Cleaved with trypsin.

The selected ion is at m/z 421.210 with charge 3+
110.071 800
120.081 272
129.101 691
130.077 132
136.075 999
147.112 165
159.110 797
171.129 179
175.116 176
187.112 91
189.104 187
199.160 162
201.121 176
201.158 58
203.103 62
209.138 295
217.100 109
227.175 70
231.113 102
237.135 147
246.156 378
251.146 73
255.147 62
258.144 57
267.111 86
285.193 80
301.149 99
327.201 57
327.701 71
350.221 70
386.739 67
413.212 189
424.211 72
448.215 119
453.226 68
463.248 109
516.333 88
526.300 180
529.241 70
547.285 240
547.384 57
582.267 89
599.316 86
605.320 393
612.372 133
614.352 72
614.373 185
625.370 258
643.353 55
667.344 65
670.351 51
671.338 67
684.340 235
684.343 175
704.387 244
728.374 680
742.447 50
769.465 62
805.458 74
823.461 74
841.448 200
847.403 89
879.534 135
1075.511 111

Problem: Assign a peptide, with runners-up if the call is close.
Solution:
1. SVDLYHVSDAR: 99%

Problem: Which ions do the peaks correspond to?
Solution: imm. Y at 136.08; imm. H at 110.07; a2 at 159.11; y2 at 246.16; y5 at 547.29; y1 at 175.12; y6 at 684.34; y4 at 448.22; y9 at 1075.51; y7 at 847.40; y7++ at 424.21; int(DLYH) at 529.24

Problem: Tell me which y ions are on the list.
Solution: y1, y2, y4, y5, y6, y7 and y9.